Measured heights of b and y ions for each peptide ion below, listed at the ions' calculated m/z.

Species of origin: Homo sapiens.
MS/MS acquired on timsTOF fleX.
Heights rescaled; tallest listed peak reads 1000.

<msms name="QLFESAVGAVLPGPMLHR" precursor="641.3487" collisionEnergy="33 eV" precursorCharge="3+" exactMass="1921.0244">
<mzs>518.2609 807.4294 832.4199 903.4570 920.5135 1002.5255 1019.5819</mzs>
<intensities>398 875 182 852 409 1000 318</intensities>
<ann>"b4+" "y7+" "b8+" "b9+" "y8+" "b10+" "y9+"</ann>
</msms>

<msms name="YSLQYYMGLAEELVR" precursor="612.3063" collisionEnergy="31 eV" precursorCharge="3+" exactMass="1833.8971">
<mzs>829.4778 886.4993 1006.4339 1017.5397</mzs>
<intensities>203 1000 797 391</intensities>
<ann>"y7+" "y8+" "b8+" "y9+"</ann>
</msms>

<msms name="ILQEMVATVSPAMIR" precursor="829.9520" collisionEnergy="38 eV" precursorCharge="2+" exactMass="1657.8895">
<mzs>773.4338 874.4815 886.4703 945.5186 985.5387 1044.5870 1072.5707 1169.6234 1175.6276</mzs>
<intensities>392 716 622 973 852 1000 432 311 162</intensities>
<ann>"y7+" "y8+" "b8+" "y9+" "b9+" "y10+" "b10+" "b11+" "y11+"</ann>
</msms>

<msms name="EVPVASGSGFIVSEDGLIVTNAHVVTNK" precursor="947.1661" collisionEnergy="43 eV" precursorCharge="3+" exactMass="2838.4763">
<mzs>882.4792 898.4811 931.4520 955.0231 983.5269 1028.5573 1044.5360 1057.0680 1082.5953 1100.5841 1129.0947 1195.6793</mzs>
<intensities>573 360 320 1000 813 693 894 813 453 760 160 680</intensities>
<ann>"y8+" "y17++" "b10+" "y18++" "y9+" "y19++" "b11+" "y20++" "y10+" "y21++" "y22++" "y11+"</ann>
</msms>